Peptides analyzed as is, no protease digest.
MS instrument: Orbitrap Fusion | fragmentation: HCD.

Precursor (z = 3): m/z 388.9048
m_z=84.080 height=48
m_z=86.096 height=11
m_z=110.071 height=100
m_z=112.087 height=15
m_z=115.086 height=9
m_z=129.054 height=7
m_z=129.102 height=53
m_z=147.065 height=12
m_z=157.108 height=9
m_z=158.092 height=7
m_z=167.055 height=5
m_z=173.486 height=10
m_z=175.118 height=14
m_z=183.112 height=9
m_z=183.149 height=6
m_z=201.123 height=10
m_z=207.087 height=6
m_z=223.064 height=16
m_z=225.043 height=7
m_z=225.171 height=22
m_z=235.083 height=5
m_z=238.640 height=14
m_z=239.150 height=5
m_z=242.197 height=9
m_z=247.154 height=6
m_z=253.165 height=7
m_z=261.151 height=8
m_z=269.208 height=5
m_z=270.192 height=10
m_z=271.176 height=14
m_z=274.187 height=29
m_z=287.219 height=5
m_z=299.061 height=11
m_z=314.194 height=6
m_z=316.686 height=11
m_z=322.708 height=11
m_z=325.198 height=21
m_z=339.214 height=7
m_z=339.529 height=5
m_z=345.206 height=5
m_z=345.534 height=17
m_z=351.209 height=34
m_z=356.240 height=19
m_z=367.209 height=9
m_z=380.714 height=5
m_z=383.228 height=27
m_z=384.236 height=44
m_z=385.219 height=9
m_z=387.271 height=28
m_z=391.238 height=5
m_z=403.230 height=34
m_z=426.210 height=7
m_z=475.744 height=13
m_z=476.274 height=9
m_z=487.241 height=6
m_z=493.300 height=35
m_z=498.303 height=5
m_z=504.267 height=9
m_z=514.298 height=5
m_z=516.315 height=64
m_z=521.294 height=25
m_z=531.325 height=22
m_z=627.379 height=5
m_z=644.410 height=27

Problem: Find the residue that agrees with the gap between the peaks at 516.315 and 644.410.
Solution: Gap of 128.095 observed, consistent with residue mass 128.095 for lysine (K).

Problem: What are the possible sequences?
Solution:
1. RLNHKEVRL - 99%

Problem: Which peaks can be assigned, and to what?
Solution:
84.080,K-NH3 immonium
86.096,L/I immonium
110.071,H immonium
112.087,R-NH3 immonium
242.197,a2
253.165,b2-NH3
261.151,b4²⁺
270.192,b2
271.176,y2-NH3
314.194,y5-NH3²⁺
316.686,b5-NH3²⁺
322.708,y5²⁺
325.198,b5²⁺
356.240,a3
367.209,b3-NH3
380.714,b6-H2O²⁺
383.228,prec-NH3³⁺
384.236,b3
385.219,internal EVR
387.271,y3
391.238,y6²⁺
493.300,a4
498.303,y4-H2O
504.267,b4-NH3
516.315,y4
521.294,b4
627.379,y5-NH3
644.410,y5

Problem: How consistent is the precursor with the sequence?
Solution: Computed m/z 388.9035, giving +3.3 ppm error.

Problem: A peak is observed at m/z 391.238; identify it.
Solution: m/z 391.238 is assigned as y6²⁺, that is, the last 6 residues (HKEVRL), charge 2+.

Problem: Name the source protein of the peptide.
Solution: Rho GTPase-activating protein 32 (ARHGAP32, A7KAX9), residues 1936 to 1944.